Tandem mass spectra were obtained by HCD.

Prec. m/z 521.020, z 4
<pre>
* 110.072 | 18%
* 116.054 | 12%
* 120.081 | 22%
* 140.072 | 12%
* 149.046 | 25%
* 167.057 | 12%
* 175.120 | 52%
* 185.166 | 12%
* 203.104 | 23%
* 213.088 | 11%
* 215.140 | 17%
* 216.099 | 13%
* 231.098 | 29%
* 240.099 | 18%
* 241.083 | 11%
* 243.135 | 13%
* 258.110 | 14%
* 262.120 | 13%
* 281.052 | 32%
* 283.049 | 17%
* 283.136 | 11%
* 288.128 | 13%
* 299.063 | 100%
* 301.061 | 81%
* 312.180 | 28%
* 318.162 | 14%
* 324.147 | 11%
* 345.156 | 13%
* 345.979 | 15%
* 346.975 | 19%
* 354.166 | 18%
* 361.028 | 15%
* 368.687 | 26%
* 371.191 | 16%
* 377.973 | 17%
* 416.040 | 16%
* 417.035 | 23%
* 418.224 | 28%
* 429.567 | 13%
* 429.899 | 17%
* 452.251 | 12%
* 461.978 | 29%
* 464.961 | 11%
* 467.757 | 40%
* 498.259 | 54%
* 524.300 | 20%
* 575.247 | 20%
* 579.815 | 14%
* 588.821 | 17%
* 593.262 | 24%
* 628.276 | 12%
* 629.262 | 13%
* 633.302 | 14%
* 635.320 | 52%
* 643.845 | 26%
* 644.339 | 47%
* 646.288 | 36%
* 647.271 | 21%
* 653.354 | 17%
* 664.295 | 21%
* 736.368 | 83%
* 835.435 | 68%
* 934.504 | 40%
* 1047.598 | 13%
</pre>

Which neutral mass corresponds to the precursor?
The expression (m/z − 1.00728) × 4 evaluates to 2080.051 Da.

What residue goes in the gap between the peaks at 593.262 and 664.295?
gap=71.033; residue=alanine (A); residue mass=71.037

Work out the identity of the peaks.
736.368 y5
835.435 y6
498.259 y3
175.120 y1
635.320 y4
644.339 y10-NH3++
467.757 y7++
934.504 y7
646.288 b6-H2O
231.098 b2
312.180 y2
418.224 y6++
643.845 y10-H2O++
368.687 y5++
593.262 b5
203.104 a2
120.081 imm F
664.295 b6
647.271 b6-NH3
524.300 y8++
575.247 b5-H2O
110.072 imm H
240.099 int. QE-H2O
215.140 int. EI-CO
588.821 y9++
371.191 int. IQE
258.110 int. QE
579.815 y9-H2O++
318.162 y4++
1047.598 y8
216.099 int. NT
243.135 int. EI
262.120 int. FN
324.147 int. HW
213.088 b2-H2O

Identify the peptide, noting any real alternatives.
TEFNTAIQEIVVTHWHR (almost certain, 99%)

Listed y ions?
y1, y2, y3, y4, y5, y6, y7, y8 and y9.

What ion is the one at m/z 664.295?
The annotation at m/z 664.295 is b6, which stands for the first 6 residues (TEFNTA), charge 1+.

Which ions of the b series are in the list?
b2, b5 and b6.